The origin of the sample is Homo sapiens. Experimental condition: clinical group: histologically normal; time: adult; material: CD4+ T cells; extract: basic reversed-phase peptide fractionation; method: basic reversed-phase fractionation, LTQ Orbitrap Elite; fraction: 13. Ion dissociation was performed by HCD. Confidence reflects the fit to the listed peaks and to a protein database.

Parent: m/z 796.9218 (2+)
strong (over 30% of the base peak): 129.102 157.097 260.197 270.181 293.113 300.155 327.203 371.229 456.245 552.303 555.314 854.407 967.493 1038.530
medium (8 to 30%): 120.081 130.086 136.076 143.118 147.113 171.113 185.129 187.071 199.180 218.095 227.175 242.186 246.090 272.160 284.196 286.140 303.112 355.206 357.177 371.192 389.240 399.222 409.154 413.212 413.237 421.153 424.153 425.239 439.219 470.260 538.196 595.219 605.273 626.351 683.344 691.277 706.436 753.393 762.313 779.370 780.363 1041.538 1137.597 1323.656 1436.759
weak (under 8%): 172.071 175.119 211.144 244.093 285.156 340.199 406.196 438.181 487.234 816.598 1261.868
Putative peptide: [Carbamyl]-LLGEVALGNMYELK (prob. 0.99)
Modifications: carbamylation on the N-terminus
Monoisotopic mass: 1591.8280 Da
Explained intensity: 84%
Backbone bonds with an ion: 12 of 13
Protein match: Poly [ADP-ribose] polymerase 1 (PARP1, P09874)
Species: Homo sapiens
Measured neutral mass: 1591.829 Da
Stretches of unproven order: G8-N9
Assignments:
m/z 456.245: b4
m/z 270.181: b2
m/z 854.407: y7
m/z 300.155: LGE internal
m/z 327.203: b3
m/z 129.102: a1
m/z 157.097: b1
m/z 260.197: y2
m/z 1038.530: y9
m/z 555.314: b5
m/z 967.493: y8
m/z 371.229: y3-H2O
m/z 552.303: y4
m/z 293.113: YE internal
m/z 147.113: y1
m/z 1323.656: y12
m/z 286.140: GEV internal
m/z 171.113: LG internal
m/z 357.177: GEVA internal
m/z 1137.597: y10
m/z 246.090: NM internal
m/z 399.222: LGEV internal
m/z 389.240: y3
m/z 409.154: NMY internal
m/z 538.196: NMYE internal
m/z 136.076: immonium Y
m/z 683.344: y5
m/z 413.237: EVAL internal
m/z 284.196: VAL internal
m/z 626.351: b6
m/z 303.112: GNM internal
m/z 187.071: GE internal
m/z 780.363: y6-NH3
m/z 242.186: a2
m/z 185.129: AL internal
m/z 143.118: LG-CO internal
m/z 218.095: NM-CO internal
m/z 779.370: y6-H2O
m/z 424.153: MYE internal
m/z 1041.538: b10
m/z 130.086: y1-NH3
m/z 285.156: LGN internal
m/z 172.071: GN internal
m/z 406.196: YEL internal